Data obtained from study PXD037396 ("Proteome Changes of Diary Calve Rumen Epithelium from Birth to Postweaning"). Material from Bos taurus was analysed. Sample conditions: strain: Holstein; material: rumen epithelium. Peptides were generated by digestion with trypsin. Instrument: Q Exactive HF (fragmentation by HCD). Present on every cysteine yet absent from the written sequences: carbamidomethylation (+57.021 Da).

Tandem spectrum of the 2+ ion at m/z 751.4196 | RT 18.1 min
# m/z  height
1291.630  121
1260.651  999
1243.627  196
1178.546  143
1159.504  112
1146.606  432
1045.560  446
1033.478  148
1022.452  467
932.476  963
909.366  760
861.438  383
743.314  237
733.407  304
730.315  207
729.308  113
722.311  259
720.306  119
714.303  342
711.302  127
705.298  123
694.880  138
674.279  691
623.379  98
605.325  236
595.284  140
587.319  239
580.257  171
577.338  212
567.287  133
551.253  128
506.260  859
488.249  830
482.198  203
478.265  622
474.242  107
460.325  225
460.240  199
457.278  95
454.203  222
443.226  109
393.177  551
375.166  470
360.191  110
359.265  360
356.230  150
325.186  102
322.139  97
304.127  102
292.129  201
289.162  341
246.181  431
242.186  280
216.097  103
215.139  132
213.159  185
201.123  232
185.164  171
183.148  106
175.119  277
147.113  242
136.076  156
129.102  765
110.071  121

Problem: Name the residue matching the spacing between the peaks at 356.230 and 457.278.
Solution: Between the peaks lies a gap of 101.048, matching threonine (T), for which the residue mass is 101.048.

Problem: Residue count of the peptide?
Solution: 13 amino acid residues.

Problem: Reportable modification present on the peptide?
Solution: Modifications to report: none.

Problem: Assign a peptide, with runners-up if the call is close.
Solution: {"LKNTLAQNTETLR": "high"}

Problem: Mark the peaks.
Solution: 175.119 (y1), 861.438 (y7), 932.476 (y8), 1045.560 (y9), 1146.606 (y10), 1260.651 (y11), 694.880 (y12++), 242.186 (b2), 356.230 (b3), 457.278 (b4), 1243.627 (y11-NH3), 623.379 (b6-H2O)

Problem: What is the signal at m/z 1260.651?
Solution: m/z 1260.651 is labelled y11, which refers to the last 11 residues (NTLAQNTETLR), charge 1+.

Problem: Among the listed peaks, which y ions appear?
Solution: y1, y7, y8, y9, y10, y11 and y12.

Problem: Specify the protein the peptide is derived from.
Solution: Desmoplakin (DSP, E1BKT9), residues 1422 to 1434.